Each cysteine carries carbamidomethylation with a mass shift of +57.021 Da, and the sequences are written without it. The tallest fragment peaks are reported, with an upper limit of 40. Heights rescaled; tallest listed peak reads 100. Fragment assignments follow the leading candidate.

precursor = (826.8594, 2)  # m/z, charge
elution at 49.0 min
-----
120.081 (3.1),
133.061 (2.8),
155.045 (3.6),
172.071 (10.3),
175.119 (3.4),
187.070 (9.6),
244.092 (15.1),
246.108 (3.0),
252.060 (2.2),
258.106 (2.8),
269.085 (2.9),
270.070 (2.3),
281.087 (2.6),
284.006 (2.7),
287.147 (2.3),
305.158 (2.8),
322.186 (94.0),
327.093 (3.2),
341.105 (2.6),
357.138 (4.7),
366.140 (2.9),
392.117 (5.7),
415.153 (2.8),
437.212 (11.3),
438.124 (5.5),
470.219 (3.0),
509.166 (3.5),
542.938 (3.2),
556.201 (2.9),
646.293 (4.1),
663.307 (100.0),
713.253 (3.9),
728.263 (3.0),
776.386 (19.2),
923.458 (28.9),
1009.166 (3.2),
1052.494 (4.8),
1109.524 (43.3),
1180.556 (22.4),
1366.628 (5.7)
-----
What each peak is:
y1 +R 175.12
y2 +F 322.19
y3 +D 437.21
y5 +PE 663.31
y6 +L 776.39
y7 +F 923.46
y8 +E 1052.49
y9 +G 1109.52
y10 +A 1180.56
y12 +GE 1366.63
b2 +NG 172.07
y2-NH3 305.16
b2-NH3 155.05
b3-H2O 269.09
b3-NH3 270.07
b4-NH3 327.09
int(GE) 187.07
int(GEA) 258.11
immonium F 120.08
What it could be: {"NGN[Deamidated]GEAGEFLPEDFR": 0.98}
Formula: C71H101N19O27 | Calculated monoisotopic mass: 1651.7114 Da | Backbone bonds with an ion: 11 of 14 | Measured neutral mass: 1651.704 Da | Residues whose order the peaks leave open: N1-G2, G4-E5, P11-E12

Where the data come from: Taxonomy: Homo sapiens. The protein sample was treated with trypsin for digestion. The data were collected using HCD fragmentation.